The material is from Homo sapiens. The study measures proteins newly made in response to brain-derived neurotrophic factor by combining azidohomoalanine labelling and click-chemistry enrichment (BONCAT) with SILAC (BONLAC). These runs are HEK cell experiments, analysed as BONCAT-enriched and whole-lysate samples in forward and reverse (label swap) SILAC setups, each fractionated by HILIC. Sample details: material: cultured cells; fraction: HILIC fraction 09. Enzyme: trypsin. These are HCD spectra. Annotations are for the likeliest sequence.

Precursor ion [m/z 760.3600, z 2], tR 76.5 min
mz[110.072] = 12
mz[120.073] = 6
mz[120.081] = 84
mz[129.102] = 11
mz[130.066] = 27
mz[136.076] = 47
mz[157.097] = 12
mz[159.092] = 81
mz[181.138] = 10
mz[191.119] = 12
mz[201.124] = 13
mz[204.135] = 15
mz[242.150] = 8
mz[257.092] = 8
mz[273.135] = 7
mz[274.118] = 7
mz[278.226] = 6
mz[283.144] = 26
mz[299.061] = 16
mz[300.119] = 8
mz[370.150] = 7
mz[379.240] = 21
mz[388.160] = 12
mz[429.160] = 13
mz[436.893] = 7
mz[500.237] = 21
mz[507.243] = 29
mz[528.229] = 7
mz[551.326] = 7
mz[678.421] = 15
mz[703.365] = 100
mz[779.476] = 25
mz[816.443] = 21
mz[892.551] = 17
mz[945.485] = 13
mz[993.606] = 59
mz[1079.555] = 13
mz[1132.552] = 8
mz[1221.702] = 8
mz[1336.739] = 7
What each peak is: 204.14 (y2 +GK), 507.24 (y5 +STD), 703.37 (y7 +PV), 816.44 (y8 +I), 945.49 (y9 +E), 274.12 (b2 +WS), 388.16 (b3 +N), 129.10 (y1-H2O), 370.15 (b3-H2O), 500.24 (int(PVSTD)), 159.09 (imm. W)
Possible identities: {"WSNWEIPVSTDGK selected as M+1": "likely", "WSN(+0.98)WEIPVSTDGK": "unlikely"}
Deamidation and a 13C precursor both add about 1 Da.
Observed mass: 1518.705 Da (M+1 peak)